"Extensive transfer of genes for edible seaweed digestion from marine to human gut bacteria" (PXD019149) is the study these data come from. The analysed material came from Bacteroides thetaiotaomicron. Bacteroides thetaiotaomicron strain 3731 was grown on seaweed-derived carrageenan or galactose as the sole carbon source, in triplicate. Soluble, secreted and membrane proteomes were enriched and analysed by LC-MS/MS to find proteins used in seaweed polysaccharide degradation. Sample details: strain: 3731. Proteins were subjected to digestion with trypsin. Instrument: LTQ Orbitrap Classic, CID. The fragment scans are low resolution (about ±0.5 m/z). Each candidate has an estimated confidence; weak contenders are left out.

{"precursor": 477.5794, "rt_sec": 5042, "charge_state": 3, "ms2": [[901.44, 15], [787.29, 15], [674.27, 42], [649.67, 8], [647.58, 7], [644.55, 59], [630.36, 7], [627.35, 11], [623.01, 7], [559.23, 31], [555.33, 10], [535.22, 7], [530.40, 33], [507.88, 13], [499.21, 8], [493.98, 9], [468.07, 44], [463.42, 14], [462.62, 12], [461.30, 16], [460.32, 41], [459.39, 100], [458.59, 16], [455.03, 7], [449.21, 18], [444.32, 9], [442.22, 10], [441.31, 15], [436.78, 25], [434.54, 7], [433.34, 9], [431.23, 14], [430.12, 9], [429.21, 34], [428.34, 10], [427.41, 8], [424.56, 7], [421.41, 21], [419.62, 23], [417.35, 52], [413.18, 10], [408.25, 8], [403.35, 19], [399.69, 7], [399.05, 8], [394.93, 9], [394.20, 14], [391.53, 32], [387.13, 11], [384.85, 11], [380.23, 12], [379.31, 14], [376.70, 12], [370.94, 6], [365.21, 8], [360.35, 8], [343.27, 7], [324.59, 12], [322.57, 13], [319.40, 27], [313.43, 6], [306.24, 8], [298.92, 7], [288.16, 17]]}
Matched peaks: 288.16 = y2 +LR; 417.35 = y3 +E; 530.40 = y4 +L; 644.55 = y5 +N; 379.31 = y6^2 +I; 436.78 = y7^2 +D; 623.01 = y10^2 +DAW; 559.23 = b5; 674.27 = b6 +D; 787.29 = b7 +I; 394.20 = b7^2; 901.44 = b8 +N; 507.88 = b9^2 +L; 627.35 = y5-NH3
Candidate sequences:
- VSDAWDINLELR: 99%
Modified residues: none
Chemical formula: C63H99N17O21
Precursor error: -2.6 ppm
Measured neutral mass: 1429.716 Da